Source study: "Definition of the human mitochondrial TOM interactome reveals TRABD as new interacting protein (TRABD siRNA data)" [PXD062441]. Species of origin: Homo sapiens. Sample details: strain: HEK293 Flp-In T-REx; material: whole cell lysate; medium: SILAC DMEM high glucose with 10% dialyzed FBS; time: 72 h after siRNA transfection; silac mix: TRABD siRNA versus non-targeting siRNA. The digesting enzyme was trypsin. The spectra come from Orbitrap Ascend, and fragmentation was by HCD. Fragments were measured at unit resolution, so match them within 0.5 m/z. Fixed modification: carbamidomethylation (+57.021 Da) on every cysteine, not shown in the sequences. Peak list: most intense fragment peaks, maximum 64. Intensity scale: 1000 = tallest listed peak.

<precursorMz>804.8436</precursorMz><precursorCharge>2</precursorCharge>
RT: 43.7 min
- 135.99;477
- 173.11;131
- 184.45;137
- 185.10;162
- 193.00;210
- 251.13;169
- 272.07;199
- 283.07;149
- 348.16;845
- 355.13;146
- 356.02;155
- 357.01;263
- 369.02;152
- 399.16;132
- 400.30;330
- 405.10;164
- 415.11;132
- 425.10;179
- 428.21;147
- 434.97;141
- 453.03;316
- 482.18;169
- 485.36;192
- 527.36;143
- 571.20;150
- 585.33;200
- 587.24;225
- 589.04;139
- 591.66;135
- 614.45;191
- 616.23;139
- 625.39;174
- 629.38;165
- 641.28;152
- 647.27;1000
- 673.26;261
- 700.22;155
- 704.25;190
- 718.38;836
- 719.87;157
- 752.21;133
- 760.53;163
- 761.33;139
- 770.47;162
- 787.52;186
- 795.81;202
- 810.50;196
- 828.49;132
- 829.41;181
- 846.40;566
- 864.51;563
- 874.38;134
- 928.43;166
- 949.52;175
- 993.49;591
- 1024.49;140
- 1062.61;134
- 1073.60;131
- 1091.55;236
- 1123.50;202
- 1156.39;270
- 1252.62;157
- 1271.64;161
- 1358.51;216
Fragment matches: 185.10 [y1 +R(+10)] | 348.16 [y2 +Y] | 647.27 [y5 +PSD] | 718.38 [y6 +A] | 846.40 [y7 +Q] | 993.49 [y8 +F] | 1156.39 [y9 +Y] | 1271.64 [y10 +D] | 1358.51 [y11 +S] | 251.13 [b2 +YS] | 453.03 [b4 +SD] | 616.23 [b5 +Y] | 700.22 [y6-18] | 829.41 [y7-17] | 874.38 [b7-17] | 425.10 [a4] | 795.81 [p-18(2+)]
Best hit: YSSDYFQAPSDYR(+10) (confidence 0.99)
Mods: a heavy SILAC label on R13
Formula: C66[13C]6H95N13[15N]4O25
Monoisotopic mass: 1607.6768 Da
Error: -2.6 ppm
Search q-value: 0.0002
Protein's organism: Homo sapiens
Measured neutral mass: 1607.673 Da